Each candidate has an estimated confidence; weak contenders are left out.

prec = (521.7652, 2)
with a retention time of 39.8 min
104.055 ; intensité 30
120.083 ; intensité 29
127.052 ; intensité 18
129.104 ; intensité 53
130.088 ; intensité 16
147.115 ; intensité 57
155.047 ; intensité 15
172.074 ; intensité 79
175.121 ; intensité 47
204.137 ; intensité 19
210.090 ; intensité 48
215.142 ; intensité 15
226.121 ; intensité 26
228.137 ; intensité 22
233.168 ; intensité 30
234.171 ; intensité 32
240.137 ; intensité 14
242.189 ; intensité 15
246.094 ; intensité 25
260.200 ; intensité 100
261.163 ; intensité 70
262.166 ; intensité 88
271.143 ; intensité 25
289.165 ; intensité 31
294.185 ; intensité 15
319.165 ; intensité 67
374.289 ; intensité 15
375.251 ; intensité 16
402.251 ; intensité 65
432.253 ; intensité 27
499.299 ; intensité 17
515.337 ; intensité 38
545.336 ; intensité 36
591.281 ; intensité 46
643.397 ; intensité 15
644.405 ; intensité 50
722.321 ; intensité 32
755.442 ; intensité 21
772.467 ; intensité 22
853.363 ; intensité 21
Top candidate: D(-18.01)GMNQILNR
Match confidence: 85%
Modified residues: dehydration on D1
Monoisotopic mass: 1041.5026 Da
Error: +12.7 ppm
Intensity explained: 18%
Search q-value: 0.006
Protein: Asp23/Gls24 family envelope stress response protein (KII88_03835, A0AB35FZB4)
Position in protein: 44-52
Organism: Leuconostoc gelidum
Measured neutral mass: 1041.516 Da
Marked peaks:
ion	m/z
imm. M	104.055
a(2)	127.052
b(2)	155.047
y(1)	175.121
y(2)	289.165
y(3)	402.251
y(4)	515.337
y(5)	643.397

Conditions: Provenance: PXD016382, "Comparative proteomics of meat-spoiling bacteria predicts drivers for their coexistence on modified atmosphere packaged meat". The sample: material: bacterial cells; medium: meat simulation medium; time: exponential growth phase. The digest was prepared with trypsin. Fragment spectra were generated by HCD and measured on Q Exactive HF-X.